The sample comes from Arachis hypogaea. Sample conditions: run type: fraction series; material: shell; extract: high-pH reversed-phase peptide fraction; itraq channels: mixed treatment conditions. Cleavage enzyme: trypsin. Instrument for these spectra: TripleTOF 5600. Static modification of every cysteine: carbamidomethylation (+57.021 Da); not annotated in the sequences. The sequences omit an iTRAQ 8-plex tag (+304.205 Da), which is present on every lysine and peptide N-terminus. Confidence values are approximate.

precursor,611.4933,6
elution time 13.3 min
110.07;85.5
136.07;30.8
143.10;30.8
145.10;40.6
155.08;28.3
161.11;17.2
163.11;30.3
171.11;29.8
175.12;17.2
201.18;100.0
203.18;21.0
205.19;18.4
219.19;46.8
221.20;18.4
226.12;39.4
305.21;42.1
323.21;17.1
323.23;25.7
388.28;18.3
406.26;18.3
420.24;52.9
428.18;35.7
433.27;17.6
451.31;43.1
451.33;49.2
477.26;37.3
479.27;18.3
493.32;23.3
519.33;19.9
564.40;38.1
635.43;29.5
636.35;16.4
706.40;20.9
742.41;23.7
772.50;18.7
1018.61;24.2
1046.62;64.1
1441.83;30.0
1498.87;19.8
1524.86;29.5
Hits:
1. DGHKPGLQTVPTNDPQVQDAANHAIK | 90%
Share of listed intensity explained: 42%
Cleavages seen: 9 of 25
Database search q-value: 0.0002
Peaks accounted for:
* 451.31 = y1 +K
* 564.40 = y2 +I
* 635.43 = y3 +A
* 772.50 = y4 +H
* 636.35 = y9(2+)
* 420.24 = b1 +D
* 477.26 = b2 +G
* 1046.62 = b4 +HK
* 1441.83 = b8
* 1524.86 = b9-H2O
* 1018.61 = a4
* 428.18 = int PTND
* 110.07 = immonium H
* 305.21 = whole tag